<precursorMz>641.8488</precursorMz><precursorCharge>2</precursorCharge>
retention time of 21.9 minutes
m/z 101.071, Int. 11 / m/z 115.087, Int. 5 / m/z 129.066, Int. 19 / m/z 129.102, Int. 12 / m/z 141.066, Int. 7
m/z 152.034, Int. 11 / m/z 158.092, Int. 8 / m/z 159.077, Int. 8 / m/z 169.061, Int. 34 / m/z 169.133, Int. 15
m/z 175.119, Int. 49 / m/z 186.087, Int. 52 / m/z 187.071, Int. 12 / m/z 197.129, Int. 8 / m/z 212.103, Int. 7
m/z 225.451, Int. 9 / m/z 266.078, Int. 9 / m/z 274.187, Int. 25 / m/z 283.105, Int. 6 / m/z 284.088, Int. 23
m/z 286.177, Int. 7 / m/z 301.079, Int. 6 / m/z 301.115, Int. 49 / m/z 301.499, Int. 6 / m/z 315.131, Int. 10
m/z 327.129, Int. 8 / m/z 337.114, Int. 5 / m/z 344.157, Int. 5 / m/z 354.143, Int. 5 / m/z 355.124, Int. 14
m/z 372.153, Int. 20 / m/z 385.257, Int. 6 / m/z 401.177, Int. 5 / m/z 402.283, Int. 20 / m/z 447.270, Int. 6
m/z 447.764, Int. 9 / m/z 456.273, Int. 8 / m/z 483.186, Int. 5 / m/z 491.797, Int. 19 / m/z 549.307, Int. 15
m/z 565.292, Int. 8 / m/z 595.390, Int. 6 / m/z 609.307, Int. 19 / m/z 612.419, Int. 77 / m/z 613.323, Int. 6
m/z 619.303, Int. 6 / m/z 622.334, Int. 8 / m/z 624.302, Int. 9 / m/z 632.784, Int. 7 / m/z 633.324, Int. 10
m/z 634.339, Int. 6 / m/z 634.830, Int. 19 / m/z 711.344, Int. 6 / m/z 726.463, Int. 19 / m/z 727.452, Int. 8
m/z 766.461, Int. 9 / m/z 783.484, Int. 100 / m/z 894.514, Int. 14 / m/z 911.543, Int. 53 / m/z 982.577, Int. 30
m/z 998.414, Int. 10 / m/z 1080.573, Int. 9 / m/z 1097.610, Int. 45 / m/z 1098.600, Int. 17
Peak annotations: {"y1": 175.12, "y2": 274.19, "y3": 402.28, "y5": 612.42, "y6": 726.46, "y7": 783.48, "y8": 911.54, "y8++": 456.27, "y9": 982.58, "y9++": 491.80, "y10": 1097.61, "y10++": 549.31, "b2": 186.09, "b3": 301.12, "b4": 372.15, "y3-NH3": 385.26, "y5-NH3": 595.39, "y7-NH3": 766.46, "y8-NH3": 894.51, "y8-NH3++": 447.76, "y10-NH3": 1080.57, "b2-NH3": 169.06, "b3-H2O": 283.11, "b3-NH3": 284.09, "b4-H2O": 354.14, "b4-NH3": 355.12, "b5-NH3": 483.19, "a2": 158.09, "a4": 344.16, "DA-CO internal": 159.08, "DA internal": 187.07, "NP internal": 212.10, "QDA internal": 315.13, "Q immonium": 101.07}
Best match: GQDAQGNPIKVR, confident, 99%
Modifications: none
Elemental formula: C53H91N19O18
Intensity explained: 74%
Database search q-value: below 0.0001
Species: Streptomyces peucetius
Observed mass: 1281.683 Da
Residues the ladder does not order: G1-Q2, P8-I9

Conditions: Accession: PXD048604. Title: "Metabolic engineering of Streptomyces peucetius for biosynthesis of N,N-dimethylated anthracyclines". Origin (species): Streptomyces peucetius subsp. caesius. The peptides come from proteins digested with trypsin. Instrument: Q Exactive HF (fragmentation by HCD).